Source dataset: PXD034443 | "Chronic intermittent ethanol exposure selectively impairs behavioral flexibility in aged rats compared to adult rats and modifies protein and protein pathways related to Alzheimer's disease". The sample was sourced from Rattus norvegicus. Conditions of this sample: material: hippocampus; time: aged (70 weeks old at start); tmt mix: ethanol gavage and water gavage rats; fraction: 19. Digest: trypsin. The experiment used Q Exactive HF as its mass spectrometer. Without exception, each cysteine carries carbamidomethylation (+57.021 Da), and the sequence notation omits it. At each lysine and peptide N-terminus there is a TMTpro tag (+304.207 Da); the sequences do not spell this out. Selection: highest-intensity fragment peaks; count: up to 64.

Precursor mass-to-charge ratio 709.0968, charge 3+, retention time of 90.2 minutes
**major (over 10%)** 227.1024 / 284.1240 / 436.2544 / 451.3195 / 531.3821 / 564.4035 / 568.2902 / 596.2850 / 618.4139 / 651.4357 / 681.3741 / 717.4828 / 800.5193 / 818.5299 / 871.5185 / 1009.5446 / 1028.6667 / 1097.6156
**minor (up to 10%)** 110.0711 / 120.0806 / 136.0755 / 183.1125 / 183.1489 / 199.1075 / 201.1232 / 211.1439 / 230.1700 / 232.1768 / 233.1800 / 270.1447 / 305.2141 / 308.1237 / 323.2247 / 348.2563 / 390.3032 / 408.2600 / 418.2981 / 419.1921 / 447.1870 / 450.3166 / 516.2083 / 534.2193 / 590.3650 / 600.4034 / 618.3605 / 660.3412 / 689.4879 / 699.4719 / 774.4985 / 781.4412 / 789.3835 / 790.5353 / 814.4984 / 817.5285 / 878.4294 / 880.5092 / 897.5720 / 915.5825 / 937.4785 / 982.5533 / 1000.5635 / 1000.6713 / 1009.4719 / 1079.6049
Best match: LLSVTPIPEGYSIK - confident
Mods: only the fixed ones; Chemical formula: C87[13C]14H167N17[15N]4O27; Error: -0.3 ppm; Share of listed intensity explained: 58%; Bonds covered: 13 of 13; Source protein: Adipose-secreted signaling protein (Adissp, Q4KM45); Taxon: Rattus norvegicus; Observed mass: 2124.269 Da; Order not shown by the fragments: none
Assignments:
- 451.3195: y1+ +K
- 564.4035: y2+ +I
- 651.4357: y3+ +S
- 814.4984: y4+ +Y
- 871.5185: y5+ +G
- 1000.5635: y6+ +E
- 1097.6156: y7+ +P
- 418.2981: b1+ +L
- 531.3821: b2+ +L
- 618.4139: b3+ +S
- 717.4828: b4+ +V
- 818.5299: b5+ +T
- 915.5825: b6+ +P
- 1028.6667: b7+ +I
- 982.5533: y6-H2O+
- 1079.6049: y7-H2O+
- 600.4034: b3-H2O+
- 699.4719: b4-H2O+
- 800.5193: b5-H2O+
- 897.5720: b6-H2O+
- 390.3032: a1+
- 689.4879: a4+
- 790.5353: a5+
- 1000.6713: a7+
- 183.1125: int LS-H2O
- 183.1489: int PI-CO
- 199.1075: int TP
- 201.1232: int LS
- 211.1439: int PI
- 227.1024: int PE
- 284.1240: int PEG
- 308.1237: int GYS
- 447.1870: int PEGY
- 534.2193: int PEGYS
- 136.0755: immonium Y
- 305.2141: intact tag